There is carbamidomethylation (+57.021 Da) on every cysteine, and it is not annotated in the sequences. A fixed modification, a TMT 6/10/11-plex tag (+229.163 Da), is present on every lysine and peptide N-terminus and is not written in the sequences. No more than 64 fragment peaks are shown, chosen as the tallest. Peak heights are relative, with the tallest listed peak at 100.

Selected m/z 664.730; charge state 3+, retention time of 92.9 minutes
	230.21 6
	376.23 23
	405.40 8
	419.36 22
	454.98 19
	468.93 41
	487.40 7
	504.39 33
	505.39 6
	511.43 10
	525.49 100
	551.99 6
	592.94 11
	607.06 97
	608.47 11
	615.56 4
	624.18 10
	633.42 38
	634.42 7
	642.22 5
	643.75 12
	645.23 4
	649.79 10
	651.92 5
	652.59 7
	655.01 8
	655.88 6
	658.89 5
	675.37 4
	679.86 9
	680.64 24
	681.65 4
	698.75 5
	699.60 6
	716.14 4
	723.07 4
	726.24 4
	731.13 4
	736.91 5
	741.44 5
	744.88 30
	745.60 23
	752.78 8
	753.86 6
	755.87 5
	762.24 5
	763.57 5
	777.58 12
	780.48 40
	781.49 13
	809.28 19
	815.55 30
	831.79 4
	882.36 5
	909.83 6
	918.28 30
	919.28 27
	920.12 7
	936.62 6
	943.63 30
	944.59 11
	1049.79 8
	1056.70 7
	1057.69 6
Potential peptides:
1) KYSVLYFEQK: very high, 99%
Mods: only the fixed ones | Elemental formula: C87[13C]12H153N16[15N]3O23 | Calculated mass: 1991.1700 Da | Measured neutral mass: 1991.168 Da | Order taken from the database: K1-S3
Peak identities: y1 at 376.23; b3^2 at 419.36; b4^2 at 468.93; y2 at 504.39; y2 iso1 at 505.39; b5^2 at 525.49; b6^2 at 607.06; y3 at 633.42; y3 iso1 at 634.42; b7^2 at 680.64; b8^2 at 744.88; y4 at 780.48; y4 iso1 at 781.49; b9^2 at 809.28; b4 at 936.62; y5 at 943.63; y5 iso1 at 944.59; b5 at 1049.79; y6 at 1056.70; y6 iso1 at 1057.69

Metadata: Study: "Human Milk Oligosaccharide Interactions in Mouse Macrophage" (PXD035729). Sample organism: Mus musculus. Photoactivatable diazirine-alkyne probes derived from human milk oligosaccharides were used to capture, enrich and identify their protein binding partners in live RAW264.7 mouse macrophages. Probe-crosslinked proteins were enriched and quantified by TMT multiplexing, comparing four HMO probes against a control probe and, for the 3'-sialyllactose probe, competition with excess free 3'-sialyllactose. The protein sample was treated with trypsin for digestion. Fragmentation by CID. Expect fragment mass errors of up to 0.5 m/z.